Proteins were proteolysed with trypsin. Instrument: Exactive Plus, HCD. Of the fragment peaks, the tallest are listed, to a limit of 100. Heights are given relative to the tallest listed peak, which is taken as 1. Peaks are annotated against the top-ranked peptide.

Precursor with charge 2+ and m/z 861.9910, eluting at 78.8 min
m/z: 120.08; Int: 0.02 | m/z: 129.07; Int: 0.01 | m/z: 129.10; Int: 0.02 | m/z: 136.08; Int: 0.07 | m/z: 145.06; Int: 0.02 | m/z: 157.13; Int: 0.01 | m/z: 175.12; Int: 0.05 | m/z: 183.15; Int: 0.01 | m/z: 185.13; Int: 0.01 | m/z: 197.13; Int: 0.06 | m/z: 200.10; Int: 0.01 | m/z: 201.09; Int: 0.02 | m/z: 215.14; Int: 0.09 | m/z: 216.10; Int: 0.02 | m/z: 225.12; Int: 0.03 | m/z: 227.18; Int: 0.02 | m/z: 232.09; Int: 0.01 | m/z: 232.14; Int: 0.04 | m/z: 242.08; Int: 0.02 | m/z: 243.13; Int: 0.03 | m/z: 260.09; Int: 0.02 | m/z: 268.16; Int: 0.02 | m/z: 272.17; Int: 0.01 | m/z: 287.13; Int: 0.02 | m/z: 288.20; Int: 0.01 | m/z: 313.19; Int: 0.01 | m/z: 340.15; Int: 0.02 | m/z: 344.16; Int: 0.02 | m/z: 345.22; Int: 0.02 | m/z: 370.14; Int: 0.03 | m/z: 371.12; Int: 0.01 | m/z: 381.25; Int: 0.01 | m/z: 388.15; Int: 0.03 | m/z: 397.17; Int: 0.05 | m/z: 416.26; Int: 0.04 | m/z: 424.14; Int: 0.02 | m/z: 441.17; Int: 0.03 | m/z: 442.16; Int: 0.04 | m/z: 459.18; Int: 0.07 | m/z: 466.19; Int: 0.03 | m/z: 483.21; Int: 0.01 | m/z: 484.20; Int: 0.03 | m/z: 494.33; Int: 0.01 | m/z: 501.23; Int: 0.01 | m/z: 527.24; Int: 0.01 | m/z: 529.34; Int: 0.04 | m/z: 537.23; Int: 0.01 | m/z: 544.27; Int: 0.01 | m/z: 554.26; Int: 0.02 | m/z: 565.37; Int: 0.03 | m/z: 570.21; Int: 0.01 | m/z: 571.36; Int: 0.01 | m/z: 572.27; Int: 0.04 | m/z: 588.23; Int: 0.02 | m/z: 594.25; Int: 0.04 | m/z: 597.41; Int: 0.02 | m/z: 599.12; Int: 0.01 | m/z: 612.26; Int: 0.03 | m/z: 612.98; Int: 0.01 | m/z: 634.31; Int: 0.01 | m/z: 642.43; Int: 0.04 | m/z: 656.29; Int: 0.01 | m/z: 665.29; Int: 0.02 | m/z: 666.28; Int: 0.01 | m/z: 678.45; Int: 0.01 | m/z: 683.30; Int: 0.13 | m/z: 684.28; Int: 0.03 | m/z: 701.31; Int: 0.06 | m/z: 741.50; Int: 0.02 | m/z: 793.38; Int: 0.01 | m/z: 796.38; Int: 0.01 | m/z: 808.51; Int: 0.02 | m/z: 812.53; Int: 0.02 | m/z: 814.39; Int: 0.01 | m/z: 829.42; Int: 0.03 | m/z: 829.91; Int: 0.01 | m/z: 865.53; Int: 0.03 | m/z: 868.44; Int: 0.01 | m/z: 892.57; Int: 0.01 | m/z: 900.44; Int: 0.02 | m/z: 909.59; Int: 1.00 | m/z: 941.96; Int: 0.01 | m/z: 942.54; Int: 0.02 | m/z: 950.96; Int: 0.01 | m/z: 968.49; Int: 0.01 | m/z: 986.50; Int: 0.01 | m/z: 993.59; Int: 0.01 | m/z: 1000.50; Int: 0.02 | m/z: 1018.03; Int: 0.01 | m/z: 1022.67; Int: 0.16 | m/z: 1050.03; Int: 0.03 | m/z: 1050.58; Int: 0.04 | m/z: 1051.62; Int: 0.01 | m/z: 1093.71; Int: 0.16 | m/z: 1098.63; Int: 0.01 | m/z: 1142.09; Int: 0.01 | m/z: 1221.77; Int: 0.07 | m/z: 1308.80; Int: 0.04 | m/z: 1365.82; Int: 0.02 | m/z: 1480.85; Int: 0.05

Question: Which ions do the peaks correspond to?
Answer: {"y1 +R": 175.12, "y2 +G": 232.14, "y3 +I": 345.22, "y4 +A": 416.26, "y5 +L": 529.34, "y6 +I": 642.43, "y7 +V": 741.50, "y8 +A": 812.53, "y9 +P": 909.59, "y10 +I": 1022.67, "y11 +A": 1093.71, "y12 +Q": 1221.77, "y13 +S": 1308.80, "y14 +G": 1365.82, "y15 +D": 1480.85, "b2 +EI": 243.13, "b7": 701.31, "b8 +I": 814.39, "y9-NH3": 892.57, "b2-H2O": 225.12, "b3-H2O": 340.15, "b4-H2O": 397.17, "b5-H2O": 484.20, "b6-H2O": 612.26, "b7-H2O": 683.30, "b7-NH3": 684.28, "b8-H2O": 796.38, "a2": 215.14, "internal GS": 145.06, "internal AI-CO": 157.13, "internal AI": 185.13, "internal QA": 200.10, "internal SQ": 216.10, "internal IL": 227.18, "internal DGS-H2O": 242.08, "internal DGS": 260.09, "internal PAV": 268.16, "internal SQA": 287.13, "internal QAI": 313.19, "internal GSQA": 344.16, "internal IPAV": 381.25, "internal DGSQ": 388.15, "internal PAVIL": 494.33, "internal PAVILA": 565.37}

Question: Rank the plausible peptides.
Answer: EIDGSQAIPAVILAIGR - 99%

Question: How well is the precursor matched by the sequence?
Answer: A theoretical m/z of 861.9911 puts the error at -0.1 ppm.

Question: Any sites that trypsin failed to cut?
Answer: Missed sites: 0.